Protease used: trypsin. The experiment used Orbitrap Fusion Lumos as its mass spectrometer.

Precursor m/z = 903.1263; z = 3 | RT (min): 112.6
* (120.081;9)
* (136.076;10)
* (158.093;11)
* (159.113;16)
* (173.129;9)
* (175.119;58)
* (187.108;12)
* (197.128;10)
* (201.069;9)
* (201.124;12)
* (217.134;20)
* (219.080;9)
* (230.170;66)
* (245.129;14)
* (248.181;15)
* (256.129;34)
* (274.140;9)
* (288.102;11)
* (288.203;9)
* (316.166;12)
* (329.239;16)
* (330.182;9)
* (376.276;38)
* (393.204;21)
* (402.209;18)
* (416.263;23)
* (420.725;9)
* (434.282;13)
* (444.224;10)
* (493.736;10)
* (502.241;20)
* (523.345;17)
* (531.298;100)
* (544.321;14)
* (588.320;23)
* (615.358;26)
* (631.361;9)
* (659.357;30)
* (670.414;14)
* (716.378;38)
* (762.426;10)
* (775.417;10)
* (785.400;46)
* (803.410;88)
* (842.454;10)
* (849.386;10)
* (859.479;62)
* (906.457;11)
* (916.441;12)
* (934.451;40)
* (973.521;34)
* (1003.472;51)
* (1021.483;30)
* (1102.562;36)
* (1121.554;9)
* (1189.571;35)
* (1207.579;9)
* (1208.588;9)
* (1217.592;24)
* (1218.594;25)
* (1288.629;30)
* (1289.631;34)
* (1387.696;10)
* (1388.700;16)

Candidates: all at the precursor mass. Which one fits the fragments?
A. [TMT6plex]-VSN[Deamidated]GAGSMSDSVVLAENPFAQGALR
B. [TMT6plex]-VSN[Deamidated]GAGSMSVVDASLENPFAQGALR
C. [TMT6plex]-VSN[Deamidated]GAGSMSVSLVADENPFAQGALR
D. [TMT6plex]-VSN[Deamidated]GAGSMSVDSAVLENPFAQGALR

C.

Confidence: firm
Fragment matches: 120.081 is Imm-F | 158.093 is y1-NH3 | 159.113 is internal-SV-CO | 173.129 is internal-SL-CO | 175.119 is y1 | 187.108 is internal-SV | 201.069 is internal-SM-H2O | 201.124 is internal-SL | 217.134 is internal-PF-CO | 219.080 is internal-SM | 230.170 is cleaved tag | 245.129 is internal-PF | 256.129 is internal-SVS-H2O | 274.140 is internal-SVS | 288.203 is y2 | 316.166 is internal-PFA | 329.239 is b1 | 444.224 is internal-PFAQ | 531.298 is b3 | 544.321 is y5 | 588.320 is b4 | 615.358 is y6 | 631.361 is a5 | 659.357 is b5 | 716.378 is b6 | 762.426 is y7 | 775.417 is a7 | 785.400 is b7-H2O | 803.410 is b7 | 842.454 is y8-NH3 | 859.479 is y8 | 906.457 is a8 | 916.441 is b8-H2O | 934.451 is b8 | 973.521 is y9 | 1003.472 is b9-H2O | 1021.483 is b9 | 1102.562 is y10 | 1189.571 is b11-H2O | 1207.579 is b11 | 1208.588 is b11 iso1 | 1217.592 is y11 | 1218.594 is y11 iso1 | 1288.629 is y12 | 1289.631 is y12 iso1 | 1387.696 is y13 | 1388.700 is y13 iso1